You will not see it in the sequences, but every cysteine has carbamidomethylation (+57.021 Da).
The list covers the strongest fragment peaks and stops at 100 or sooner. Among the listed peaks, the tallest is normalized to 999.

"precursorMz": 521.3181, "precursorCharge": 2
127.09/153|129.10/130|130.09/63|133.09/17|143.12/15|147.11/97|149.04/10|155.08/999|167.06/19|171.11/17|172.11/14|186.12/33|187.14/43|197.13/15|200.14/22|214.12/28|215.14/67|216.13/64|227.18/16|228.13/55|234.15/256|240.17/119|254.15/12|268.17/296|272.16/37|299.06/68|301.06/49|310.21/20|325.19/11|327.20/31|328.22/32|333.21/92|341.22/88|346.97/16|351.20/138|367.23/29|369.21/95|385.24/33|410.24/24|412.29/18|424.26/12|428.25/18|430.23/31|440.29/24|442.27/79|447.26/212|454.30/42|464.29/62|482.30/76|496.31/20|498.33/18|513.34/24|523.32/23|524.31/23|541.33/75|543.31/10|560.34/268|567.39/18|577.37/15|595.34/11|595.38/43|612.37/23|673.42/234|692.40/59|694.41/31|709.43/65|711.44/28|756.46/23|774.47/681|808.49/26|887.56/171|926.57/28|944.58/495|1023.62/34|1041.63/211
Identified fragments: y(1) 147.11, y(2) 234.15, y(3) 333.21, y(4) 447.26, y(5) 560.34, y(6) 673.42, y(7) 774.47, y(8) 887.56, y(9) 944.58, b(2) 155.08, b(3) 268.17, b(4) 369.21, b(5) 482.30, b(6) 595.38, b(7) 709.43, b(8) 808.49, y(1)-H2O 129.10, y(1)-NH3 130.09, y(2)-H2O 216.13, y(4)-NH3 430.23, y(5)-NH3 543.31, y(5)-NH3(2+) 272.16, y(7)-H2O 756.46, y(9)-H2O 926.57, b(4)-H2O 351.20, b(5)-H2O 464.29, b(6)-H2O 577.37, b(7)-NH3 692.40, a(2) 127.09, a(3) 240.17, a(4) 341.22, a(5) 454.30, a(6) 567.39, precursor 1041.63, int(GI-CO) 143.12, int(GI) 171.11, int(NV-CO) 186.12, int(IT-CO) 187.14, int(IT-H2O) 197.13, int(LN-CO) 200.14, int(NV) 214.12, int(IT) 215.14, int(LL) 227.18, int(LN) 228.13, int(ITL-H2O) 310.21, int(LNV) 327.20, int(ITL) 328.22, int(GITL) 385.24, int(LLNV) 440.29, int(TLLN) 442.27
Proposed sequence: PGITLLNVSK
Confidence: 0.99
Modified residues: none | Formula: C47H84N12O14 | Theoretical neutral mass: 1040.6230 Da | Share of listed intensity explained: 90% | Organism: Mus musculus

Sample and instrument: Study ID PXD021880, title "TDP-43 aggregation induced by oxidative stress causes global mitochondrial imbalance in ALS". The analysed material came from Mus musculus. The protease used was trypsin. Mass spectrometer used: Q Exactive HF. Fragment peaks have been charge-reduced to 1+ wherever their charge could be determined.